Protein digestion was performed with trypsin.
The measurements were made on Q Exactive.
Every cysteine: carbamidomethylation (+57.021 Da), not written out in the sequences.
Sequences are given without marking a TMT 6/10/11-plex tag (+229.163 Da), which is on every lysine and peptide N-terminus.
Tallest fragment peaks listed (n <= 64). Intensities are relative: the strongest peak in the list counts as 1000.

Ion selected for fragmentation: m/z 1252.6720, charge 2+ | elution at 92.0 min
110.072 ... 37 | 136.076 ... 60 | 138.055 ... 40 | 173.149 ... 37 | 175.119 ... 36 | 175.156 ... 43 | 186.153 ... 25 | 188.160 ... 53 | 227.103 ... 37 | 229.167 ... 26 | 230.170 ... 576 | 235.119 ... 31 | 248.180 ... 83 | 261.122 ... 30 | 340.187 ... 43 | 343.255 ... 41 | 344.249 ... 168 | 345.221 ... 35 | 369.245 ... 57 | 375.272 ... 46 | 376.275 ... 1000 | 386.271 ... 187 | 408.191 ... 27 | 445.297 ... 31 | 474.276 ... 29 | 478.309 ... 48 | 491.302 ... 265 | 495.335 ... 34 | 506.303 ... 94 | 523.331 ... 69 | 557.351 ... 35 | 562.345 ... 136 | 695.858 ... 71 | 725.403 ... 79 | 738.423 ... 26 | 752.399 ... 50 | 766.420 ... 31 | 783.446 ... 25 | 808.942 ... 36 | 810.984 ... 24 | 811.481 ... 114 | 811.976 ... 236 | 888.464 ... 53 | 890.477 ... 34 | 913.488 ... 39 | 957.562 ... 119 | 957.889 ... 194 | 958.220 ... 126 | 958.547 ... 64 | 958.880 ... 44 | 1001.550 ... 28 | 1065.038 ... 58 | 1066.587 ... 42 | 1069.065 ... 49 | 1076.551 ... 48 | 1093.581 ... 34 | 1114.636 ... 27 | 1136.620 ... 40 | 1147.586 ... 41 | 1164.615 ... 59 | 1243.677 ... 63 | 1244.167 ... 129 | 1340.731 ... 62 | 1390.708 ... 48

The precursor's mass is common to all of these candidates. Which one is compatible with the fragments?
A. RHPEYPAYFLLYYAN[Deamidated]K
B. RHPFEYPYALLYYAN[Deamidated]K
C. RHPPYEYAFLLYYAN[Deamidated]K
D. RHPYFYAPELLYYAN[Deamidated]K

The answer is D. How many b and y ions does each candidate match? 15 for A, 15 for B, 15 for C and 20 for D.

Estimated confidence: 0.99
Peak annotations:
110.07 → imm(H)
136.08 → imm(Y)
227.10 → int(PE)
230.17 → tag ion
235.12 → int(HP)
261.12 → int(PY)
340.19 → int(PEL)
376.28 → y1
386.27 → b1
408.19 → int(PYF)
474.28 → y2-NH3
491.30 → y2
495.34 → a2
506.30 → b2-NH3
523.33 → b2
562.35 → y3
695.86 → b9^2+
725.40 → y4
752.40 → b10^2+
766.42 → b4-NH3
783.45 → b4
808.94 → b11^2+
888.46 → y5
890.48 → b12^2+
913.49 → b5-NH3
1001.55 → y6
1065.04 → b15^2+
1076.55 → b6-NH3
1093.58 → b6
1114.64 → y7
1136.62 → a7
1147.59 → b7-NH3
1164.62 → b7
1243.68 → y8
1244.17 → parent-NH3^2+
1340.73 → y9
1390.71 → b9